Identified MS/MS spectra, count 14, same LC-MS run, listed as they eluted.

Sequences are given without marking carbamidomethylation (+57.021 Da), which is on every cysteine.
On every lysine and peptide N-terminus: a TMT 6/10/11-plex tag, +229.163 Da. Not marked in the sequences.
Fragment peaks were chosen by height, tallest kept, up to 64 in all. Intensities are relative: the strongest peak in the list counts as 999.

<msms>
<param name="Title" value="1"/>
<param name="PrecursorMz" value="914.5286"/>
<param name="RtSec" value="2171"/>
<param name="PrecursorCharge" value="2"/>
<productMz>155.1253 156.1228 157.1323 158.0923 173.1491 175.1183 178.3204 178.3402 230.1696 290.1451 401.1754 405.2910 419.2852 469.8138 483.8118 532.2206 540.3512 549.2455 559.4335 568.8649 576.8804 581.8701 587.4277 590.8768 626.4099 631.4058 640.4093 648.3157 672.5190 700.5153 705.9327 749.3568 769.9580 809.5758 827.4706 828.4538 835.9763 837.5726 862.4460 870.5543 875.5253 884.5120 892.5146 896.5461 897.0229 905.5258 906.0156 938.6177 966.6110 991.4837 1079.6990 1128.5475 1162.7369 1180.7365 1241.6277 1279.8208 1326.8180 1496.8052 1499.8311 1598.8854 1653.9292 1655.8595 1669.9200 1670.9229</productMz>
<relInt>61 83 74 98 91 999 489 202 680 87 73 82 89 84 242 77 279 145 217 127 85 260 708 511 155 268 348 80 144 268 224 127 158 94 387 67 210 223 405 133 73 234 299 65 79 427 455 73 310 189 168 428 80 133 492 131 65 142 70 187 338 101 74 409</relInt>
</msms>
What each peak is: 175.1183 is y1 | 290.1451 is y2 | 549.2455 is y4 | 648.3157 is y5 | 749.3568 is y6 | 862.4460 is y7 | 991.4837 is y8 | 1128.5475 is y9 | 1241.6277 is y10 | 587.4277 is b1 | 700.5153 is b2 | 837.5726 is b3 | 966.6110 is b4 | 1079.6990 is b5 | 540.3512 is b5^2 | 1180.7365 is b6 | 590.8768 is b6^2 | 1279.8208 is b7 | 640.4093 is b7^2 | 705.9327 is b8^2 | 769.9580 is b9^2 | 1653.9292 is b10 | 827.4706 is b10^2 | 158.0923 is y1-NH3 | 401.1754 is y3-NH3 | 532.2206 is y4-NH3 | 1162.7369 is b6-H2O | 581.8701 is b6-H2O^2 | 631.4058 is b7-H2O^2 | 559.4335 is a1 | 672.5190 is a2 | 809.5758 is a3 | 938.6177 is a4 | 905.5258 is precursor-H2O^2 | 906.0156 is precursor-NH3^2 | 230.1696 is tag ion
Assignment: KLHELTVMQDR
Match confidence: confident

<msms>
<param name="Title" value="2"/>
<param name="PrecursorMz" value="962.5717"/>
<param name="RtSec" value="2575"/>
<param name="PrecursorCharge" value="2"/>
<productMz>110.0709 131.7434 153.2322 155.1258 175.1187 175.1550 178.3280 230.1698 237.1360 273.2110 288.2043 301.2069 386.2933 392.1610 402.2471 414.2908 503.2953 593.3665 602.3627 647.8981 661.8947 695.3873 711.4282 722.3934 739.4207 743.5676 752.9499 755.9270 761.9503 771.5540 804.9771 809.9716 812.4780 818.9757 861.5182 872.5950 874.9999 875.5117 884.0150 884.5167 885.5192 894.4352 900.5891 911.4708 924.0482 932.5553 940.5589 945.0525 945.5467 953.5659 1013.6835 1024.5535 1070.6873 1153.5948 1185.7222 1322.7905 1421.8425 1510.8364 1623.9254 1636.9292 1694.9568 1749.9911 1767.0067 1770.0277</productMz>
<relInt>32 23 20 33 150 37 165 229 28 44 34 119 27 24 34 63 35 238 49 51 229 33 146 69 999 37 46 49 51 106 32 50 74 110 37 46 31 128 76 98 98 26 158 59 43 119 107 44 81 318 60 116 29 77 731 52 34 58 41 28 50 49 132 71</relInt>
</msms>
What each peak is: 175.1187 is y1 | 288.2043 is y2 | 402.2471 is y3 | 503.2953 is y4 | 602.3627 is y5 | 739.4207 is y6 | 911.4708 is y8 | 1024.5535 is y9 | 1153.5948 is y10 | 1510.8364 is y11 | 755.9270 is y11^2 | 1623.9254 is y12 | 812.4780 is y12^2 | 301.2069 is b1 | 414.2908 is b2 | 771.5540 is b3 | 900.5891 is b4 | 1013.6835 is b5 | 1070.6873 is b6 | 1185.7222 is b7 | 593.3665 is b7^2 | 1322.7905 is b8 | 661.8947 is b8^2 | 1421.8425 is b9 | 711.4282 is b9^2 | 761.9503 is b10^2 | 1636.9292 is b11 | 818.9757 is b11^2 | 875.5117 is b12^2 | 722.3934 is y6-NH3 | 894.4352 is y8-NH3 | 752.9499 is b10-H2O^2 | 809.9716 is b11-H2O^2 | 273.2110 is a1 | 386.2933 is a2 | 743.5676 is a3 | 872.5950 is a4 | 953.5659 is precursor-H2O^2 | 237.1360 is int(HV) | 110.0709 is imm H | 230.1698 is tag ion
Assignment: AIKELGDHVTNLR
Match confidence: confident

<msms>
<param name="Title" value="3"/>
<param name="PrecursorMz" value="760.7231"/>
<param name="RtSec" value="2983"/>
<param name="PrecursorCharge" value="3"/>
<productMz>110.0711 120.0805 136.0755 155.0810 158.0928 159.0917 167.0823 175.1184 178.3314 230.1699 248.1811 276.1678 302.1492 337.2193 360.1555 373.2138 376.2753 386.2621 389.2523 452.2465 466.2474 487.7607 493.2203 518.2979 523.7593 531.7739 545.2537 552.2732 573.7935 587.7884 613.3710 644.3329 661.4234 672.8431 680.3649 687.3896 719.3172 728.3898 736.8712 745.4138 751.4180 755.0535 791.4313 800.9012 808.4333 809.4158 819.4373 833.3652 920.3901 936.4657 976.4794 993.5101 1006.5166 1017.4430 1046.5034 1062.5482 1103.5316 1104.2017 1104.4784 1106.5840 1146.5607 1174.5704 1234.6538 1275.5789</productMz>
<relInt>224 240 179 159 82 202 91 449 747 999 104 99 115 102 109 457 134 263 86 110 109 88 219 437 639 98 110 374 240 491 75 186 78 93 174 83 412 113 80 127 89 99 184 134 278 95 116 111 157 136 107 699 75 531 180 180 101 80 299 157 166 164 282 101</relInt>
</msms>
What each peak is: 175.1184 is y1 | 276.1678 is y2 | 389.2523 is y3 | 680.3649 is y5 | 808.4333 is y6 | 993.5101 is y8 | 1106.5840 is y9 | 1234.6538 is y11 | 745.4138 is b4 | 373.2138 is b4^2 | 466.2474 is b6^2 | 1046.5034 is b7 | 523.7593 is b7^2 | 1103.5316 is b8 | 552.2732 is b8^2 | 1174.5704 is b9 | 587.7884 is b9^2 | 644.3329 is b10^2 | 672.8431 is b11^2 | 736.8712 is b12^2 | 800.9012 is b13^2 | 158.0928 is y1-NH3 | 976.4794 is y8-NH3 | 613.3710 is b3-NH3 | 728.3898 is b4-NH3 | 755.0535 is precursor-NH3^3 | 360.1555 is int(PFD) | 120.0805 is imm F | 136.0755 is imm Y | 230.1699 is tag ion
Assignment: RPFDGEDGALGQQQYLTR
Match confidence: confident

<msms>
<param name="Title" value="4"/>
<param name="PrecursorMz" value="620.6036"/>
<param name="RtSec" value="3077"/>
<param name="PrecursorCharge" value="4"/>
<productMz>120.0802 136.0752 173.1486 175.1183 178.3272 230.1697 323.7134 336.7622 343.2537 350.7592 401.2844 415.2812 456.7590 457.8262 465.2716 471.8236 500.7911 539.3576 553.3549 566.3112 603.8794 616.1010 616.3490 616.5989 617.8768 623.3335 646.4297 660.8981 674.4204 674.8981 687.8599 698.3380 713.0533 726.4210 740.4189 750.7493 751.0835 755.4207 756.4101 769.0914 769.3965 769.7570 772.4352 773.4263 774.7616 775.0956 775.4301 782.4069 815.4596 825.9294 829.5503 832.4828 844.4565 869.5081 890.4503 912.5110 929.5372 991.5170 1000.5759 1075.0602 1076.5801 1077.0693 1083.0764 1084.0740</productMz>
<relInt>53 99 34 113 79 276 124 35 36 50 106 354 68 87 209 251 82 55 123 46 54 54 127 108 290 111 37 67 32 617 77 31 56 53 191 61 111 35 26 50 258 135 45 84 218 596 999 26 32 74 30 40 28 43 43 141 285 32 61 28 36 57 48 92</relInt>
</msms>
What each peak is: 175.1183 is y1 | 323.7134 is y3^2 | 832.4828 is y5 | 929.5372 is y6 | 465.2716 is y6^2 | 1000.5759 is y7 | 500.7911 is y7^2 | 566.3112 is y8^2 | 623.3335 is y9^2 | 687.8599 is y10^2 | 825.9294 is y12^2 | 890.4503 is y13^2 | 713.0533 is y14^3 | 343.2537 is b1 | 350.7592 is b2^2 | 829.5503 is b3 | 415.2812 is b3^2 | 471.8236 is b4^2 | 553.3549 is b5^2 | 617.8768 is b6^2 | 674.8981 is b7^2 | 740.4189 is b8^2 | 815.4596 is y5-NH3 | 912.5110 is y6-NH3 | 456.7590 is y6-NH3^2 | 844.4565 is b11-NH3^2 | 616.1010 is precursor-H2O^4 | 616.3490 is precursor-NH3^4 | 755.4207 is int(PGENK) | 136.0752 is imm Y | 230.1697 is tag ion | 616.5989 is precursor-NH3^4 13C
Assignment: LKEIYENMAPGENKR
Match confidence: confident

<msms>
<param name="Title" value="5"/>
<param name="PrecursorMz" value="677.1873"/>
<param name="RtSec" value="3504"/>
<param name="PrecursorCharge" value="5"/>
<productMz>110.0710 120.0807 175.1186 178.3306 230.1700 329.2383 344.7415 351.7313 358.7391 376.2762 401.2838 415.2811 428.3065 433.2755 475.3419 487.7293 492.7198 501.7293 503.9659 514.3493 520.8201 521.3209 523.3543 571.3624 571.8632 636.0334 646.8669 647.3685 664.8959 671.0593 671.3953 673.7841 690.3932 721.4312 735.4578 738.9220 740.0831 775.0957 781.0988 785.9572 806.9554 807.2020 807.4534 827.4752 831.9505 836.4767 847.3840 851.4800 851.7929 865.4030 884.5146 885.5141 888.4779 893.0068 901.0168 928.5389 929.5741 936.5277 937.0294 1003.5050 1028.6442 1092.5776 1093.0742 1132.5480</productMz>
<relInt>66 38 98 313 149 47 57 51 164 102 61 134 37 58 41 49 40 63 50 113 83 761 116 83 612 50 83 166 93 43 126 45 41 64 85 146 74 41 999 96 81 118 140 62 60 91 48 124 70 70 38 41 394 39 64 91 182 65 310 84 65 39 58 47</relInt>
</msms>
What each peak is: 175.1186 is y1 | 433.2755 is y5^2 | 690.3932 is y11^2 | 738.9220 is y12^2 | 831.9505 is y14^2 | 937.0294 is y16^2 | 781.0988 is y20^3 | 851.7929 is y22^3 | 358.7391 is b2^2 | 415.2811 is b3^2 | 521.3209 is b5^2 | 503.9659 is b9^3 | 636.0334 is b13^3 | 740.0831 is b17^3 | 673.7841 is precursor-NH3^5 | 230.1700 is tag ion
Assignment: KELPDPSQRPLGEPSAGLGEYLKGR
Match confidence: fairly confident

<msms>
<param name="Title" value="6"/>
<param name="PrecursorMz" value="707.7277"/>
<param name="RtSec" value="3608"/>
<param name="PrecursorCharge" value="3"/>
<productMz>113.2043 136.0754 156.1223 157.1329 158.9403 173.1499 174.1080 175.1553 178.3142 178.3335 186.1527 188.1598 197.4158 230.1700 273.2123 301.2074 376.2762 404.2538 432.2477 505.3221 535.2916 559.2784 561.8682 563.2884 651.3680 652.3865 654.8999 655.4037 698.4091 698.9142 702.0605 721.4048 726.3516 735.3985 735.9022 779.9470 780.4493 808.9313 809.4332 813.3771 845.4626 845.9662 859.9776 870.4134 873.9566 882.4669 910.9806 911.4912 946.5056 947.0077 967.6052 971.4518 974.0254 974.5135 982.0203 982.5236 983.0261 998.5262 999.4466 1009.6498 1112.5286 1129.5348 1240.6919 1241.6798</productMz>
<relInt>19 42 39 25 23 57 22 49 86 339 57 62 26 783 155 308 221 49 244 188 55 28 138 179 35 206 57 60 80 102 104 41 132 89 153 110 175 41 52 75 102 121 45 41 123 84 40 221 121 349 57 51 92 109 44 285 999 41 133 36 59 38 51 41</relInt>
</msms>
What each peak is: 376.2762 is y1 | 505.3221 is y2 | 652.3865 is y3 | 1009.6498 is y4 | 561.8682 is y5^2 | 654.8999 is y7^2 | 698.4091 is y8^2 | 779.9470 is y9^2 | 845.4626 is y10^2 | 910.9806 is y11^2 | 301.2074 is b1 | 432.2477 is b2 | 563.2884 is b3 | 726.3516 is b4 | 813.3771 is b5 | 870.4134 is b6 | 999.4466 is b7 | 1112.5286 is b8 | 735.3985 is b9^2 | 808.9313 is b10^2 | 273.2123 is a1 | 404.2538 is a2 | 535.2916 is a3 | 971.4518 is a7 | 136.0754 is imm Y | 230.1700 is tag ion | 655.4037 is y7^2 13C | 698.9142 is y8^2 13C | 735.9022 is b9^2 13C | 780.4493 is y9^2 13C | 809.4332 is b10^2 13C | 845.9662 is y10^2 13C
Assignment: AMMYSGELKFEK
Match confidence: confident

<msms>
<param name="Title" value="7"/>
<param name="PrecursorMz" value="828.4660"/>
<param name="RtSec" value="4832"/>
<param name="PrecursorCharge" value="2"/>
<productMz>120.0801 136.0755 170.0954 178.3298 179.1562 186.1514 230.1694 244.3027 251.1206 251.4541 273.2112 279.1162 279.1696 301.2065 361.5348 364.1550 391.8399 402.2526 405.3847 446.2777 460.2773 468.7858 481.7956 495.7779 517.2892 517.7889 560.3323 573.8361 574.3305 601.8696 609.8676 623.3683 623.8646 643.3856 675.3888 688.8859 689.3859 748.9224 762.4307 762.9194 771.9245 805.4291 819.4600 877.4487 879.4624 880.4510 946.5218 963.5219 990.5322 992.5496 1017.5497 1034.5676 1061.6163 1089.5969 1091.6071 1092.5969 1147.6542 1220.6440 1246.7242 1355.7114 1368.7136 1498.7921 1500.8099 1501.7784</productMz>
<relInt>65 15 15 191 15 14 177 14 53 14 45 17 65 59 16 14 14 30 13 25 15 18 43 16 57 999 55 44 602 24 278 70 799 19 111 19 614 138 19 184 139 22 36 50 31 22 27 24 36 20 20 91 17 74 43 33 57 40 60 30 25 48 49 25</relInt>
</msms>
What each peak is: 279.1696 is y2 | 1355.7114 is y9 | 301.2065 is b1 | 402.2526 is b2 | 1034.5676 is b5 | 517.7889 is b5^2 | 1147.6542 is b6 | 574.3305 is b6^2 | 1246.7242 is b7 | 623.8646 is b7^2 | 689.3859 is b8^2 | 762.9194 is b9^2 | 1017.5497 is b5-NH3 | 273.2112 is a1 | 819.4600 is precursor-H2O^2 | 251.1206 is int(MF-CO) | 279.1162 is int(MF) | 120.0801 is imm F | 230.1694 is tag ion
Assignment: ATCKDLVMFI
Match confidence: confident

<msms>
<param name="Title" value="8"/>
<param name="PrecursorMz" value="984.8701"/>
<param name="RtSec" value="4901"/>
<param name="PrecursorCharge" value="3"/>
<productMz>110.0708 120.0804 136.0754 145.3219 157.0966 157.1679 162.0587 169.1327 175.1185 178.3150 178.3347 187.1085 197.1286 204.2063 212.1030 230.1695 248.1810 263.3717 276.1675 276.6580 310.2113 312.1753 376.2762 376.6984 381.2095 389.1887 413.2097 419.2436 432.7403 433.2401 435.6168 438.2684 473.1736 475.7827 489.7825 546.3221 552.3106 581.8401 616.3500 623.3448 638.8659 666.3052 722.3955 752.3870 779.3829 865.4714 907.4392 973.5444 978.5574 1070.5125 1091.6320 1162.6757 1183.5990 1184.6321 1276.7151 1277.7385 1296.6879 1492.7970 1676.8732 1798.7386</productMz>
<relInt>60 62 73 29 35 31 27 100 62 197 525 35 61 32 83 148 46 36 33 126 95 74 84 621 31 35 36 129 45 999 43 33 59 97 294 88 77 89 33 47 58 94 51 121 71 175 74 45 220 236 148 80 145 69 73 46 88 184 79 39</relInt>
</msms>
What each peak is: 175.1185 is y1 | 276.1675 is y2 | 666.3052 is y6 | 779.3829 is y7 | 907.4392 is y8 | 1070.5125 is y9 | 1183.5990 is y10 | 1296.6879 is y11 | 1492.7970 is y13 | 1676.8732 is y15 | 552.3106 is b3 | 276.6580 is b3^2 | 623.3448 is b4 | 312.1753 is b4^2 | 752.3870 is b5 | 376.6984 is b5^2 | 865.4714 is b6 | 433.2401 is b6^2 | 978.5574 is b7 | 489.7825 is b7^2 | 1091.6320 is b8 | 546.3221 is b8^2 | 1162.6757 is b9 | 581.8401 is b9^2 | 1276.7151 is b10 | 638.8659 is b10^2 | 722.3955 is b12-NH3^2 | 169.1327 is int(PV-CO) | 197.1286 is int(PV) | 212.1030 is int(NP) | 310.2113 is int(PVL) | 381.2095 is int(PSPV) | 110.0708 is imm H | 136.0754 is imm Y | 230.1695 is tag ion
Assignment: ANHAELILANPSPVLIYQISSSETR
Match confidence: confident

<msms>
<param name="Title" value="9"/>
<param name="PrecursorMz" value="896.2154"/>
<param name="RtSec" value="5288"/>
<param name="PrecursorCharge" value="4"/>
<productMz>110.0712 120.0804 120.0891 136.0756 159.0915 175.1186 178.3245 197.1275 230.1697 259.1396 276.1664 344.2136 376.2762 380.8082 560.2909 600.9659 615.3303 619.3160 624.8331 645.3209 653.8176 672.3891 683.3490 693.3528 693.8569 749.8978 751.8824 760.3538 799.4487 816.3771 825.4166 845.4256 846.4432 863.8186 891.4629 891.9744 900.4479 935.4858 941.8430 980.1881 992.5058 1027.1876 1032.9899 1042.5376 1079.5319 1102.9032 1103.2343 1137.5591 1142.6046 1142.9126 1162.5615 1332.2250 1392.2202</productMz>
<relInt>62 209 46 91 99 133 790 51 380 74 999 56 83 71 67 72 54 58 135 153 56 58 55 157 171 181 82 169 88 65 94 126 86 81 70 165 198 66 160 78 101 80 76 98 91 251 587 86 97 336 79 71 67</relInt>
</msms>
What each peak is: 175.1186 is y1 | 276.1664 is y2 | 891.9744 is y13^2 | 1042.5376 is y15^2 | 344.2136 is b1 | 645.3209 is b3 | 760.3538 is b4 | 624.8331 is b6^2 | 693.3528 is b7^2 | 749.8978 is b8^2 | 900.4479 is b10^2 | 1102.9032 is b21^3 | 259.1396 is y2-NH3 | 110.0712 is imm H | 120.0804 is imm F | 136.0756 is imm Y | 159.0915 is imm W | 230.1697 is tag ion | 693.8569 is b7^2 13C | 1103.2343 is b21^3 13C
Assignment: NWDDMKHLWDYTFGPEKLNIDTR
Match confidence: fairly confident

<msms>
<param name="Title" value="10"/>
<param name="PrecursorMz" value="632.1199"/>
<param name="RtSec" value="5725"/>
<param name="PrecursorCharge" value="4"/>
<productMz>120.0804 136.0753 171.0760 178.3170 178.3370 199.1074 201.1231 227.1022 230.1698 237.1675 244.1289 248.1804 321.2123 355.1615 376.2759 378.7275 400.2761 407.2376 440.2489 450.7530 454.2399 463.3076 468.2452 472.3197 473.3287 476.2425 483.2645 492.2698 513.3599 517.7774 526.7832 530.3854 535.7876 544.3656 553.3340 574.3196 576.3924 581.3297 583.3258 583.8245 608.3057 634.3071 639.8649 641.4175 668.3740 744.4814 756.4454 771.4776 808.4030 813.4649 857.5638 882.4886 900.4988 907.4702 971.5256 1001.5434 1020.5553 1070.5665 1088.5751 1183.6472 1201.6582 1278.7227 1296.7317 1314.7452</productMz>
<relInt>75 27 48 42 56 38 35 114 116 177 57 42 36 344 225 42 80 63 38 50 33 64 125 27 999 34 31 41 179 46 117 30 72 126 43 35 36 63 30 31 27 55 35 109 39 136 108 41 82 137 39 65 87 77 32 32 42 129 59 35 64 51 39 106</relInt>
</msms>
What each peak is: 376.2759 is y1 | 473.3287 is y2 | 237.1675 is y2^2 | 544.3656 is y3 | 744.4814 is y5 | 857.5638 is y6 | 400.2761 is b2 | 513.3599 is b3 | 641.4175 is b4 | 756.4454 is b5 | 813.4649 is b6 | 900.4988 is b7 | 1001.5434 is b8 | 1088.5751 is b9 | 1201.6582 is b10 | 1314.7452 is b11 | 882.4886 is b7-H2O | 1070.5665 is b9-H2O | 1183.6472 is b10-H2O | 1296.7317 is b11-H2O | 199.1074 is int(PE-CO) | 201.1231 is int(SL) | 227.1022 is int(PE) | 355.1615 is int(PEQ) | 468.2452 is int(LPEQ) | 581.3297 is int(PEQLL) | 230.1698 is tag ion
Assignment: LGLQDGSTSLLPEQLLSAPK
Match confidence: confident

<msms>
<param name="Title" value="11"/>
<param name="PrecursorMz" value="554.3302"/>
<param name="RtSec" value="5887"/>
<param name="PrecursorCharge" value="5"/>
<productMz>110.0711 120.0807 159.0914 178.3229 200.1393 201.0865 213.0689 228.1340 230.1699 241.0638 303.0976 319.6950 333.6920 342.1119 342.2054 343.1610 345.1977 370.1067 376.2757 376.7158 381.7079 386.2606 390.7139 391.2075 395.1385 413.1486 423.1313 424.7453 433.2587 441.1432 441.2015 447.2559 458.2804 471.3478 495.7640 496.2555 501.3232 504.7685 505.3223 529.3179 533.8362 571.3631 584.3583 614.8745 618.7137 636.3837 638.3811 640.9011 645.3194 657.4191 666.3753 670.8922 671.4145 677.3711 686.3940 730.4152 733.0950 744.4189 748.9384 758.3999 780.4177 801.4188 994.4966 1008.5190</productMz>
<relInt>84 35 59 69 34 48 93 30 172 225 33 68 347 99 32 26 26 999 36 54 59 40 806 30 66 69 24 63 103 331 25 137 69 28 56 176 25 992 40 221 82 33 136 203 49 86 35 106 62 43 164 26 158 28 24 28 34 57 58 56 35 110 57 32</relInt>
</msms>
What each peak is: 376.2757 is y1 | 505.3223 is y2 | 533.8362 is y5^2 | 584.3583 is y6^2 | 640.9011 is y7^2 | 748.9384 is y9^2 | 618.7137 is y10^3 | 733.0950 is y13^3 | 345.1977 is b1 | 458.2804 is b2 | 571.3631 is b3 | 686.3940 is b4 | 801.4188 is b5 | 636.3837 is b7^2 | 744.4189 is b9^2 | 670.8922 is b8-H2O^2 | 120.0807 is imm F | 230.1699 is tag ion
Assignment: DLLDDLKSELTGKFEK
Match confidence: fairly confident

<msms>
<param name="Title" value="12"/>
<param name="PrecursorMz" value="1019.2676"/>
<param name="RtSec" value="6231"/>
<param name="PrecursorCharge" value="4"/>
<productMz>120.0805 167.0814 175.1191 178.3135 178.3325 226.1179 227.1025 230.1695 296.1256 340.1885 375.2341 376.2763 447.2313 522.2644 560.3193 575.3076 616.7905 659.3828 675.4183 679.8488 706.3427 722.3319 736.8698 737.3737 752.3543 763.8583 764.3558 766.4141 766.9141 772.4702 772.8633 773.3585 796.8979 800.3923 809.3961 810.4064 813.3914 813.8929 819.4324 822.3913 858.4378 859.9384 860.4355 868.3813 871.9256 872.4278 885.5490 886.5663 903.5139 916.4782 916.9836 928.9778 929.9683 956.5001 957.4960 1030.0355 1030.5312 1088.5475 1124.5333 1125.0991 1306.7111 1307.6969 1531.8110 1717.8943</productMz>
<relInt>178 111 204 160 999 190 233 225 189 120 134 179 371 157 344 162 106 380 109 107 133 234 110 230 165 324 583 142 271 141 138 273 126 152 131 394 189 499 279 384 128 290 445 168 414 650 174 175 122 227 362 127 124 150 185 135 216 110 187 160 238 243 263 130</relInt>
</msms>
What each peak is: 175.1191 is y1 | 447.2313 is y4 | 560.3193 is y5 | 659.3828 is y6 | 772.4702 is y7 | 885.5490 is y8 | 1306.7111 is y12 | 1531.8110 is y14 | 766.4141 is y14^2 | 575.3076 is b3 | 706.3427 is b4 | 819.4324 is b5 | 956.5001 is b6 | 522.2644 is b7^2 | 722.3319 is b11^2 | 772.8633 is b12^2 | 822.3913 is b13^2 | 871.9256 is b14^2 | 1307.6969 is y25-NH3^2 | 763.8583 is b12-H2O^2 | 813.3914 is b13-H2O^2 | 230.1695 is tag ion | 764.3558 is b12-H2O^2 13C | 872.4278 is b14^2 13C
Assignment: VMDMLHSMGPDTVVITSSDLPSPQGSNYLIVLGSQR
Match confidence: fairly confident

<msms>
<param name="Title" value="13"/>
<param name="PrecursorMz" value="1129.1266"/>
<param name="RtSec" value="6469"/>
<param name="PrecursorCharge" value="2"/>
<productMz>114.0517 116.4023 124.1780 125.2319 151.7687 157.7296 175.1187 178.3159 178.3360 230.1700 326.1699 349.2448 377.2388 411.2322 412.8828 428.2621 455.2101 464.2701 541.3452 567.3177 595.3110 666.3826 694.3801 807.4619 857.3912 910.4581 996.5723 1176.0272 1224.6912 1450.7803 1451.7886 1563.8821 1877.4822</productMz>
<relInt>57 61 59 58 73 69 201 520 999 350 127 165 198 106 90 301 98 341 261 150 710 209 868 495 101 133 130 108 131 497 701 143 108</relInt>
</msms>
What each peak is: 175.1187 is y1 | 428.2621 is y4 | 541.3452 is y5 | 996.5723 is y10 | 1224.6912 is y12 | 1450.7803 is y14 | 1563.8821 is y15 | 377.2388 is b1 | 464.2701 is b2 | 595.3110 is b3 | 694.3801 is b4 | 807.4619 is b5 | 411.2322 is y4-NH3 | 349.2448 is a1 | 567.3177 is a3 | 666.3826 is a4 | 326.1699 is int(PEV) | 455.2101 is int(PEVE) | 230.1700 is tag ion | 1451.7886 is y14 13C
Assignment: FSMVLPEVEAALAEIPGVR
Match confidence: confident

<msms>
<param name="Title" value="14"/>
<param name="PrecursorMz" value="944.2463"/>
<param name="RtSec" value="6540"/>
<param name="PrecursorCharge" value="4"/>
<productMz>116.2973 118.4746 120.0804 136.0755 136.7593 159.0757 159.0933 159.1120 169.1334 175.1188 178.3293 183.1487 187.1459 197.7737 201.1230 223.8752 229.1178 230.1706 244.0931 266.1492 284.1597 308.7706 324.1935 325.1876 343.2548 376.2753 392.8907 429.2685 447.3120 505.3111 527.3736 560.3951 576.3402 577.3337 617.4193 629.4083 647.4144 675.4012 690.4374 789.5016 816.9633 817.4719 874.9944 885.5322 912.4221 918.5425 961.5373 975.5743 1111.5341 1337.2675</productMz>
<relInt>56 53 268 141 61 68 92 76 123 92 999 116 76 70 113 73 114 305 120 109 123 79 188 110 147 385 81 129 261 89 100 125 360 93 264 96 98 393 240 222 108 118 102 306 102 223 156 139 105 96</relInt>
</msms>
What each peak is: 376.2753 is y1 | 447.3120 is y2 | 560.3951 is y3 | 617.4193 is y4 | 961.5373 is y7 | 343.2548 is b1 | 527.3736 is b3 | 690.4374 is b4 | 789.5016 is b5 | 918.5425 is b6 | 975.5743 is b7 | 120.0804 is imm F | 136.0755 is imm Y | 230.1706 is tag ion
Assignment: LLAYVEGFQEDLNTTFNQLTQSASEQGLAK
Match confidence: fairly confident

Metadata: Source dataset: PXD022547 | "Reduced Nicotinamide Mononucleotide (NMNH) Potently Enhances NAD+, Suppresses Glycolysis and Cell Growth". Species sampled: Homo sapiens. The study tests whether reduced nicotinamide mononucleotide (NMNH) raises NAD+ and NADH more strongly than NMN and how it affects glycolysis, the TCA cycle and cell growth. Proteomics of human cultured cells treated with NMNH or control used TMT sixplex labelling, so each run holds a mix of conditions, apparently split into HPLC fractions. The sample: material: cultured cells. Digestion was done with trypsin. The fragmentation method was HCD, and the measurements were made on Orbitrap Fusion Lumos.